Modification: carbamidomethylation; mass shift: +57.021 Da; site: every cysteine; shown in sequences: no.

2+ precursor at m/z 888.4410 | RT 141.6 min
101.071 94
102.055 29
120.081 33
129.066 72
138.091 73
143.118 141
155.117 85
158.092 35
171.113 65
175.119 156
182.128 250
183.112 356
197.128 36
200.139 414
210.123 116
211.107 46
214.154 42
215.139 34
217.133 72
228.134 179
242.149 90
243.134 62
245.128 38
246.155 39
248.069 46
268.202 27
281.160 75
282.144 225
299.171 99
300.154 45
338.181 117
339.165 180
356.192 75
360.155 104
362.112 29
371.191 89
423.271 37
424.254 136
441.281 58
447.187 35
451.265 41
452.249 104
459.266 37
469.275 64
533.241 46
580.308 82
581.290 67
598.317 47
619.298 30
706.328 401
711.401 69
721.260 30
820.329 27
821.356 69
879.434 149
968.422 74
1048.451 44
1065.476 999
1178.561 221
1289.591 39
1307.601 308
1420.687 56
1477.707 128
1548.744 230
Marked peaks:
* 175.119 = y1
* 246.155 = y2
* 459.266 = y4
* 619.298 = y5
* 706.328 = y6
* 821.356 = y7
* 968.422 = y8
* 1065.476 = y9
* 533.241 = y9 2+
* 1178.561 = y10
* 1307.601 = y11
* 1420.687 = y12
* 1477.707 = y13
* 1548.744 = y14
* 228.134 = b2
* 299.171 = b3
* 356.192 = b4
* 469.275 = b5
* 598.317 = b6
* 711.401 = b7
* 158.092 = y1-NH3
* 1048.451 = y9-NH3
* 1289.591 = y11-H2O
* 210.123 = b2-H2O
* 211.107 = b2-NH3
* 281.160 = b3-H2O
* 282.144 = b3-NH3
* 338.181 = b4-H2O
* 339.165 = b4-NH3
* 451.265 = b5-H2O
* 452.249 = b5-NH3
* 580.308 = b6-H2O
* 581.290 = b6-NH3
* 101.071 = a1
* 200.139 = a2
* 441.281 = a5
* 879.434 = p-H2O 2+
* 129.066 = AG internal
* 143.118 = VA-CO internal
* 171.113 = VA internal
* 215.139 = IE-CO internal
* 217.133 = PF-CO internal
* 242.149 = AGI internal
* 243.134 = IE internal
* 245.128 = PF internal
* 248.069 = SC internal
* 300.154 = GIE internal
* 360.155 = PFD internal
* 362.112 = SCN internal
* 371.191 = AGIE internal
* 447.187 = PFDS internal
* 721.260 = PFDSCN internal
* 102.055 = Imm-E
* 120.081 = Imm-F
Putative peptide: QVAGIELPFDSCNVAR
Certainty: almost certain, 99%
Modified residues: only the fixed ones; Molecular formula: C76H122N22O25S; Error: +0.1 ppm; Explained intensity: 85%; Backbone bonds with an ion: 13 of 15; Protein: Bm2821 (Bm2821, A0A0H5S484); Protein positions: 70-85; Organism: Brugia malayi; Precursor neutral mass: 1774.867 Da; Stretches of unproven order: Q1-V2, N13-V14

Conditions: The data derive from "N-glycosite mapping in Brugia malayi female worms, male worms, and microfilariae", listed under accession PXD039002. The sample analysed here came from Brugia malayi. The sample: material: whole worms; time: adult male; treatment: PNGase F deglycosylation in 18O water; extract: total tryptic peptides (no enrichment). Digested with trypsin. Analysis was carried out on Q Exactive.